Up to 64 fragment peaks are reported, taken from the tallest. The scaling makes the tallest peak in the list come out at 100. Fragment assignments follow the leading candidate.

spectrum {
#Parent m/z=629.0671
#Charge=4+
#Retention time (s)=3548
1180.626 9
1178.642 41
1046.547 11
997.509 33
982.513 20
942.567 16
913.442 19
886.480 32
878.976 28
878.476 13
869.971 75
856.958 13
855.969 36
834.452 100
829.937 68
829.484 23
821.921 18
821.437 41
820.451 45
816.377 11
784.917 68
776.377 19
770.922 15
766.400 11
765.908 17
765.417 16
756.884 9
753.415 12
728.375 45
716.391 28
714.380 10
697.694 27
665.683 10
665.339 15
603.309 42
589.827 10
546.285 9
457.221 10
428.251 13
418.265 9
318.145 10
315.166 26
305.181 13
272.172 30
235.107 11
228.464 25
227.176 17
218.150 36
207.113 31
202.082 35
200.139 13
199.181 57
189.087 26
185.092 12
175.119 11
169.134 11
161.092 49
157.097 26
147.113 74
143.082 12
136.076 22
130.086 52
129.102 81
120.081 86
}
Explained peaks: 147.113 y1 +K; 305.181 y3 +GT; 418.265 y4 +L; 753.415 y7 +STF; 982.513 y9 +TQ; 1178.642 y11 +PV; 589.827 y11++; 997.509 y18++; 665.339 y18+++; 697.694 y19+++ +P; 189.087 b2 +TS; 129.102 y1-H2O; 130.086 y1-NH3; 318.145 b3-H2O; 161.092 a2; 120.081 Imm-F
Best hit: TSFSPPALEMHHPVTQSTFLGTK
ID confidence: probable
Cleavages seen: 9 of 22 | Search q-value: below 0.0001 | Precursor neutral mass: 2512.239 Da

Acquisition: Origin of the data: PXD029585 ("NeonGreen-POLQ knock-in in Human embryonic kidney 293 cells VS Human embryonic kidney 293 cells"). Sample organism: Homo sapiens. The sample: strain: HEK-293T; material: nuclear extract; extract: mNeonGreen-Trap immunoprecipitation. Cleavage enzyme: trypsin. The measurements used Orbitrap Exploris 480 as the mass spectrometer and HCD for fragmentation.